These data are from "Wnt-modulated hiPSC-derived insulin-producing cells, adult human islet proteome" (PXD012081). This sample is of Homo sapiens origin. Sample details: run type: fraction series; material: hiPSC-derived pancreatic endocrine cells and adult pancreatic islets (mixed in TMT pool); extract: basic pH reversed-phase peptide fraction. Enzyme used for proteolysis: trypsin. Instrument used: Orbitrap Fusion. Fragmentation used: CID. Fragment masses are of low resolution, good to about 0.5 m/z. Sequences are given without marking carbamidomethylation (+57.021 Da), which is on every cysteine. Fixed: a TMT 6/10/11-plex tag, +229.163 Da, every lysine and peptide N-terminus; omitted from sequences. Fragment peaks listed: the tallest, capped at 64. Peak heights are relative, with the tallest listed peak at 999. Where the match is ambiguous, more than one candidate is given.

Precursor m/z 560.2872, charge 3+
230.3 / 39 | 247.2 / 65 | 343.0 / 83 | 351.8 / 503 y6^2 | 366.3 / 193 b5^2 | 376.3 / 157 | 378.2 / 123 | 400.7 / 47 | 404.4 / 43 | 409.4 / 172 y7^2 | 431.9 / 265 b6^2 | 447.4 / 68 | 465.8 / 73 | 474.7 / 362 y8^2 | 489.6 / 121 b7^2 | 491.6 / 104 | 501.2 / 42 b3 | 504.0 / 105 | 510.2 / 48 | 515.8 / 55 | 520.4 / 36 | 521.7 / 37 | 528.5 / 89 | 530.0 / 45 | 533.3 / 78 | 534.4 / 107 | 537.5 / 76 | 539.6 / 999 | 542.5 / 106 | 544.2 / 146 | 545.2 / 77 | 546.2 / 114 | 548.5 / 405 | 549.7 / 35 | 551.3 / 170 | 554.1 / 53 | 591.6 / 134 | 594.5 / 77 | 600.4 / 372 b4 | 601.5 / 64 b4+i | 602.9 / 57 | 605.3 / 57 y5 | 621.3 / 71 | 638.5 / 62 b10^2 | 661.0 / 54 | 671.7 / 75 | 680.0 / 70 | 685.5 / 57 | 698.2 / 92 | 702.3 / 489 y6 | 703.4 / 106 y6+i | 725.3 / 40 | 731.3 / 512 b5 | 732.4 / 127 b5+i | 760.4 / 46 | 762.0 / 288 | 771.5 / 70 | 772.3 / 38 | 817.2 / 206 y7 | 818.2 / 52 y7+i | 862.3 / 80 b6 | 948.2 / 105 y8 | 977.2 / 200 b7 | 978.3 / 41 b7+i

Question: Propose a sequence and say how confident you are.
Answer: AVTVMMDPNSTQR (prob. 0.99)

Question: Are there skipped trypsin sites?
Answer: Missed sites: 0.